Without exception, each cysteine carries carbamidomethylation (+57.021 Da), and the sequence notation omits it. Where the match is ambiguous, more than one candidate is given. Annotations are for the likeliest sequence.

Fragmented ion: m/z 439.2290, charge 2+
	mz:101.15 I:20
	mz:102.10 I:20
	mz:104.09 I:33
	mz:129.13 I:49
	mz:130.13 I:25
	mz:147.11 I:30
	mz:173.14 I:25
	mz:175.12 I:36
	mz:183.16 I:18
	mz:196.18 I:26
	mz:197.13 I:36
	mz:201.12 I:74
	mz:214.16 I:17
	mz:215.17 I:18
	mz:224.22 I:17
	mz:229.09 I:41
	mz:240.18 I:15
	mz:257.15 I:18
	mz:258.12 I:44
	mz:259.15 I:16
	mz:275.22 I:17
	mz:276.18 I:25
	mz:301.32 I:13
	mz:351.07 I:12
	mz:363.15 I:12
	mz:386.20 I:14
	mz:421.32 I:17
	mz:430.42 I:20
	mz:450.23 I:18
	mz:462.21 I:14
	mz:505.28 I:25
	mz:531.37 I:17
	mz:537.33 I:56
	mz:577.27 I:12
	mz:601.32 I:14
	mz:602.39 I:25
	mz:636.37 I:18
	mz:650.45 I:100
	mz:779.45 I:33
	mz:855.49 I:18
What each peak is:
a1	101.15
Imm-M	104.09
y1-H2O	129.13
y1	147.11
a2	214.16
b2-H2O	224.22
y2-H2O	257.15
y2	275.22
y3-H2O	386.20
p-H2O²⁺	430.42
y4	505.28
y5	636.37
Best match: QLMTEQK
Match confidence: almost certain
Modifications: none
Calculated monoisotopic mass: 876.4375 Da
Bond coverage: 4 of 6
Protein: Uncharacterized protein (Tb09.160.0760, Q38FW3)
Taxon: Trypanosoma brucei

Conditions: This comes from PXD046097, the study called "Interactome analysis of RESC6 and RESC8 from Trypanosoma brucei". The sample analysed here came from Trypanosoma brucei. The sample: strain: procyclic form 29-13; material: mitochondrial extract; extract: streptavidin pulldown of biotinylated proteins; genotype: RESC8-TurboID, RESC14 RNAi. Enzyme used for proteolysis: trypsin. Spectra were recorded on Orbitrap Fusion Lumos using HCD fragmentation. Fragments were measured at unit resolution, so match them within 0.5 m/z.